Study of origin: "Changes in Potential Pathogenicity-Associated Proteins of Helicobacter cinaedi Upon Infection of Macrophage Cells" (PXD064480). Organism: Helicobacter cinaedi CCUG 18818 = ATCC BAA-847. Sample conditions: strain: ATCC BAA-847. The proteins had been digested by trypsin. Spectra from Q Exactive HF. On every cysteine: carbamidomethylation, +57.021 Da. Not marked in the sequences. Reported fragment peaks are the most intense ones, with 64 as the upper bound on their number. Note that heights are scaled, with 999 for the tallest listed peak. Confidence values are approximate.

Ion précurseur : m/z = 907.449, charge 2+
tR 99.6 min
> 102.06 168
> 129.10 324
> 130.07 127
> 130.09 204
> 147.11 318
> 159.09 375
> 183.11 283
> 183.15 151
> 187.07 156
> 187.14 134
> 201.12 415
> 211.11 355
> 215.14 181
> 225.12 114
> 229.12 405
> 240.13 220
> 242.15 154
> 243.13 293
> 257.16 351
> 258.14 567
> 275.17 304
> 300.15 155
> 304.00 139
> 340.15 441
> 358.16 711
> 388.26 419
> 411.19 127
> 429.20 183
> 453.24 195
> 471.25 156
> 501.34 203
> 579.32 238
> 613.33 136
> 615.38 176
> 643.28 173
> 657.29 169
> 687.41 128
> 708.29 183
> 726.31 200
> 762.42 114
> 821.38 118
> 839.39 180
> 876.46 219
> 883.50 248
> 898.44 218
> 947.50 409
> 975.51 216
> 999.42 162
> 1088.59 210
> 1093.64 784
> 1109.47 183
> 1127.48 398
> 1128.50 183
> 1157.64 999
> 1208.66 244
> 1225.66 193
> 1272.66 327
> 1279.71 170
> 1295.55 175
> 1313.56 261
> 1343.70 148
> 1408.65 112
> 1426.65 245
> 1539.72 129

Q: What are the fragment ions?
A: 102.06 = a1; 129.10 = y1-18; 130.09 = y1-17; 147.11 = y1; 159.09 = imm W; 187.07 = b2; 257.16 = y2-18; 258.14 = a3; 275.17 = y2; 388.26 = y3; 411.19 = b8-18(2+); 501.34 = y4; 613.33 = y9(2+); 657.29 = b11(2+); 687.41 = y5; 708.29 = b7-18; 726.31 = b7; 821.38 = b8-18; 839.39 = b8; 898.44 = parent-18(2+); 975.51 = y7; 999.42 = b9; 1088.59 = y8; 1109.47 = b10-18; 1127.48 = b10; 1225.66 = y9; 1295.55 = b11-18; 1313.56 = b11; 1408.65 = b12-18; 1426.65 = b12; 1539.72 = b13

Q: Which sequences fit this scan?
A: EGVDSTHLCQWLLQK
Assignment confidence: 99%
Probable second peptide in the scan: EVELADPIANM[Oxidation]GAQLVK (2+, m/z 907.47): 229.12 = b2; 358.16 = b3; 471.25 = b4; 615.38 = y6; 762.42 = y7; 876.46 = y8; 947.50 = y9; 1157.64 = y11; 1272.66 = y12; 1343.70 = y13